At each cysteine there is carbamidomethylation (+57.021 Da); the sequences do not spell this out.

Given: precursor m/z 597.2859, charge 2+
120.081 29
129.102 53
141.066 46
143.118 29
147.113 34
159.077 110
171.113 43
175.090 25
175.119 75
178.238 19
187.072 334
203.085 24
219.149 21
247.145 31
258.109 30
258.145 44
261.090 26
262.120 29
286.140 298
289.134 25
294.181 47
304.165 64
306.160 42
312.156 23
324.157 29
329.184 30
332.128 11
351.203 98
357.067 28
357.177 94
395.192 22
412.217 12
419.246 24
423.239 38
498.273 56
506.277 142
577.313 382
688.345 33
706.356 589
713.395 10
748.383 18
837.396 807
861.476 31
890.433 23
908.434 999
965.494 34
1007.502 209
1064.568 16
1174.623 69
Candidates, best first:
#1 GEVAMEASIMR (confidence 0.99)
PTMs: none | Molecular formula: C48H84N14O17S2 | Calculated mass: 1192.5580 Da | Intensity explained: 83% | Backbone bonds with an ion: 9 of 10 | Source protein: Probable isoaspartyl peptidase/L-asparaginase GA20639 isoform X1 (LOC113491893, A0A7E5V9E1) | Position in protein: 155-165 | Species: Trichoplusia ni
Identified fragments:
175.119 → y1
306.160 → y2
419.246 → y3
506.277 → y4
577.313 → y5
706.356 → y6
837.396 → y7
908.434 → y8
1007.502 → y9
187.072 → b2
286.140 → b3
357.177 → b4
289.134 → y2-NH3
688.345 → y6-H2O
159.077 → a2
258.145 → a3
329.184 → a4
143.118 → VA-CO internal
171.113 → VA internal
175.090 → AM-CO internal
203.085 → AM internal
261.090 → ME internal
332.128 → AME internal

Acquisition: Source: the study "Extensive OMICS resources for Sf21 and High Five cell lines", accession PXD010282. Species in the dataset: Spodoptera frugiperda and Trichoplusia ni. Conditions of this sample: strain: High Five; material: cells; extract: tryptic peptides, high pH reversed-phase prefractionated; method: MaxQuant Andromeda peak list, HCD FTMS. The proteins had been digested by trypsin. Multiply charged fragments may be listed at their singly charged m/z, since the data were charge-deconvoluted.